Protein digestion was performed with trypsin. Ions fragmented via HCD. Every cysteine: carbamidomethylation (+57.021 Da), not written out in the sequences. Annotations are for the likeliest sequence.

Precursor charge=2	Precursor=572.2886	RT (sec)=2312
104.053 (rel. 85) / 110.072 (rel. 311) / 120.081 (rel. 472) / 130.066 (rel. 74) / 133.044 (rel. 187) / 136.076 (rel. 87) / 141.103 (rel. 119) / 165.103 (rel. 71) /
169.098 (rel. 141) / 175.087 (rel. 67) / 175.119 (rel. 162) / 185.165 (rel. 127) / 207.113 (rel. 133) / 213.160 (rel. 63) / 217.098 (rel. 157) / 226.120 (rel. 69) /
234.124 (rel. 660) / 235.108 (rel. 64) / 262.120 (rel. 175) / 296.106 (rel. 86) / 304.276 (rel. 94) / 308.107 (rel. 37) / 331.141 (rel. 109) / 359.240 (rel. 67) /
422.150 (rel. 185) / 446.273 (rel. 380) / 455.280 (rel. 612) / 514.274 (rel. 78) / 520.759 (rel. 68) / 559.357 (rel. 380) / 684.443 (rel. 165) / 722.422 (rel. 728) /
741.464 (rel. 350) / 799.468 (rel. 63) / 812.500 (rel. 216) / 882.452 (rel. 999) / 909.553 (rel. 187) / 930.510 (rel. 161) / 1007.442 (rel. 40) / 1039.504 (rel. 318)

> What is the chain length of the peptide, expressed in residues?
Number of residues: 9.

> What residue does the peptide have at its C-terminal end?
Arginine, symbol R.

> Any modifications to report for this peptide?
No, there is none to report.

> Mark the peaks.
175.119	y1 +R
359.240	y3 +AL
446.273	y4 +S
559.357	y5 +I
722.422	y6 +Y
882.452	y7 +C
262.120	b2 +NF
422.150	b3 +C
234.124	a2
308.107	FC internal
120.081	imm. F
133.044	imm. C(cam)
136.076	imm. Y

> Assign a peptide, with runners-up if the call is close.
NFCYISALR - 0.99

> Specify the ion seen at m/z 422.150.
What appears at m/z 422.150 is b3, namely the first 3 residues (NFC), charge 1+.

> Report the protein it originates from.
Zinc finger protein 224 (ZNF224, Q9NZL3), residues 184 to 192.

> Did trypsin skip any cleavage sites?
Zero missed sites.